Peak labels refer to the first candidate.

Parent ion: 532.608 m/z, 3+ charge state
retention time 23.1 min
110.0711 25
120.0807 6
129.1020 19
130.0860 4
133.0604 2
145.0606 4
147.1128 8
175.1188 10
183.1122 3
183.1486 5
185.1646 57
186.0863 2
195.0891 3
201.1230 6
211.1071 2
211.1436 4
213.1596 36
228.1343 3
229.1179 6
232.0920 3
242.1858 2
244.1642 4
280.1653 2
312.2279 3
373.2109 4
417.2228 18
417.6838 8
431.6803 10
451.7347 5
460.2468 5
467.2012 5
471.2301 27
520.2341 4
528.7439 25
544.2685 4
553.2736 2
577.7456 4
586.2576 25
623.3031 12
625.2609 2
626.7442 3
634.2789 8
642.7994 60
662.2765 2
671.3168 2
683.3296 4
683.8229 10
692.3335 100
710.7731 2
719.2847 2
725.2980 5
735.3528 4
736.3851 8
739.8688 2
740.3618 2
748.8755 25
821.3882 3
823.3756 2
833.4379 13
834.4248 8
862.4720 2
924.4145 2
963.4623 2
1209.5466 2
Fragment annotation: 175.12 [y1], 471.23 [y7++], 528.74 [y8++], 586.26 [y9++], 642.80 [y10++], 692.33 [y11++], 748.88 [y12++], 213.16 [b2], 312.23 [b3], 823.38 [y6-NH3], 520.23 [y8-NH3++], 577.75 [y9-NH3++], 683.33 [y11-H2O++], 683.82 [y11-NH3++], 739.87 [y12-H2O++], 740.36 [y12-NH3++], 185.16 [a2], 201.12 [internal LD-CO], 229.12 [internal LD], 110.07 [H immonium]
Hits:
  VLVLDDTNHERER (0.99)
Monoisotopic mass: 1594.8063 Da
Matched intensity: 66%
Cleavages seen: 7 of 12
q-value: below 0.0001
Protein match: 2',3'-cyclic-nucleotide 3'-phosphodiesterase (Cnp, P16330)
Residues: 117-129
Species: Mus musculus
Residues the ladder does not order: T7-E12

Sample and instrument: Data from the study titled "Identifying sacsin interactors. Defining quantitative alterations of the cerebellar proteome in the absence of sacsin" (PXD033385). Organisms in this study: Homo sapiens and Mus musculus. The sample: strain: C57BL/6; material: cerebellum; genotype: wild type; extract: whole tissue lysate (8 M urea); method: Orbitrap Exploris 480. Proteolysis was carried out with trypsin. Acquired with HCD fragmentation.